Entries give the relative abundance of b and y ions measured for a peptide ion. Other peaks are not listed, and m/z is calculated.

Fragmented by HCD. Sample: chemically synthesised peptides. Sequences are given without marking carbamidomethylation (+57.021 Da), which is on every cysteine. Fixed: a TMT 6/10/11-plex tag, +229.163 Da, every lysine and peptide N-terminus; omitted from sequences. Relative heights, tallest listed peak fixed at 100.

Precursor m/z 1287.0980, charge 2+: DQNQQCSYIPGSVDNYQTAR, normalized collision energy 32
[
175.119	9% (y1)
246.156	3% (y2)
345.197	20% (b1)
347.204	4% (y3)
473.256	9% (b2)
475.262	6% (y4)
587.299	9% (b3)
638.326	4% (y5)
715.357	13% (b4)
752.369	48% (y6)
843.416	19% (b5)
867.396	7% (y7)
1003.446	12% (b6)
1053.496	4% (y9)
1090.479	10% (b7)
1110.517	6% (y10)
1207.570	100% (y11)
1253.542	29% (b8)
1320.654	9% (y12)
1366.626	49% (b9)
1483.718	4% (y13)
1570.750	3% (y14)
1730.780	3% (y15)
]

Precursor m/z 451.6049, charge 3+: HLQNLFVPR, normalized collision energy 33
[
175.119	21% (y1)
184.118	5% (b1++)
240.660	4% (b2++)
272.172	41% (y2)
304.690	46% (b3++)
361.711	46% (b4++)
367.229	100% (b1)
371.240	35% (y3)
418.253	8% (b5++)
480.313	51% (b2)
518.309	98% (y4)
608.372	15% (b3)
631.393	23% (y5)
722.415	21% (b4)
745.436	32% (y6)
873.494	2% (y7)
]

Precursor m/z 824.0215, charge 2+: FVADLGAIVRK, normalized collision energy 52
[
376.276	46% (y1)
377.239	100% (b1)
476.307	27% (b2)
532.377	4% (y2)
547.344	12% (b3)
631.445	3% (y3)
662.371	55% (b4)
775.455	7% (b5)
832.477	19% (b6)
872.588	2% (y6)
903.514	7% (b7)
985.672	9% (y7)
1016.598	2% (b8)
]

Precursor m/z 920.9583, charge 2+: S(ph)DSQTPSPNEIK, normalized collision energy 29
[
376.276	90% (y1)
397.169	15% (b1)
489.360	32% (y2)
512.195	27% (b2)
599.228	8% (b3)
618.402	10% (y3)
727.286	9% (b4)
828.334	13% (b5)
829.498	57% (y5)
916.530	12% (y6)
1013.583	100% (y7)
1114.631	28% (y8)
1242.689	5% (y9)
1329.721	23% (y10)
1444.748	5% (y11)
1465.641	7% (b11)
]